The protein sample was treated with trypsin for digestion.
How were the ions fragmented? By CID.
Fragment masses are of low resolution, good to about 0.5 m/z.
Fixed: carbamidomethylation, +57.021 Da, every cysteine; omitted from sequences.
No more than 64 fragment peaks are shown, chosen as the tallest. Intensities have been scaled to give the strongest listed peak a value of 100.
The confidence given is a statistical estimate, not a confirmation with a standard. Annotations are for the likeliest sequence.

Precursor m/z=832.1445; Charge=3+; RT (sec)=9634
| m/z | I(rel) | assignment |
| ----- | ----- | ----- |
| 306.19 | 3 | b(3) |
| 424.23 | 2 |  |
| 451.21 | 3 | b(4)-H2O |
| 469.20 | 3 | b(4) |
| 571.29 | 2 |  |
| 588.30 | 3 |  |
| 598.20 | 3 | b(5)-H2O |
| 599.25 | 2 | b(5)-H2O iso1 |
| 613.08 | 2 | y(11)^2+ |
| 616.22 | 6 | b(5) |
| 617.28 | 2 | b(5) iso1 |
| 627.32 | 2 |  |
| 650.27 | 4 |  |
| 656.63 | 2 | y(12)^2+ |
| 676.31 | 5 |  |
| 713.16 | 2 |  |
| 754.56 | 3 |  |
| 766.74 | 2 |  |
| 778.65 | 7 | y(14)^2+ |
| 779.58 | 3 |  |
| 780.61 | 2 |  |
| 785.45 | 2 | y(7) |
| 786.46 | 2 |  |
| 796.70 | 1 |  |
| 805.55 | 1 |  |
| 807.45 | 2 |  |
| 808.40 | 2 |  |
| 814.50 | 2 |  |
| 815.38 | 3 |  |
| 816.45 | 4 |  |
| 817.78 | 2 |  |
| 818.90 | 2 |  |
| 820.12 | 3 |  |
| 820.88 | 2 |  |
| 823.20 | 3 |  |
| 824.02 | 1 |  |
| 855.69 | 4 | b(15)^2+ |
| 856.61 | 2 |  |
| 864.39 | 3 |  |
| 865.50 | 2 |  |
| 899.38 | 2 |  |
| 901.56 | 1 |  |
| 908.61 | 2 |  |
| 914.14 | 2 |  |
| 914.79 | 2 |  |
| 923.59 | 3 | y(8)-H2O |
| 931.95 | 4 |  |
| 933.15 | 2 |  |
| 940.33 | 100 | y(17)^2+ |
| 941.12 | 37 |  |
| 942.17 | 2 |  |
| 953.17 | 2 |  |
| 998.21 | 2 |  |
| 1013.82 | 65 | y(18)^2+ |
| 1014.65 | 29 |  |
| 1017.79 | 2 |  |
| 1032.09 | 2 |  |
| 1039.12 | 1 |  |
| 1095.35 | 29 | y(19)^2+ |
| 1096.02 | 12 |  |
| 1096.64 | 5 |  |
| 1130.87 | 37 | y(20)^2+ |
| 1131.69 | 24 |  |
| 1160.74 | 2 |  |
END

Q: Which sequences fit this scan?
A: SFAYFPLLMLSAVIRPVTLTVR - firm, 99%

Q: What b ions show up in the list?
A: b3, b4, b5 and b15.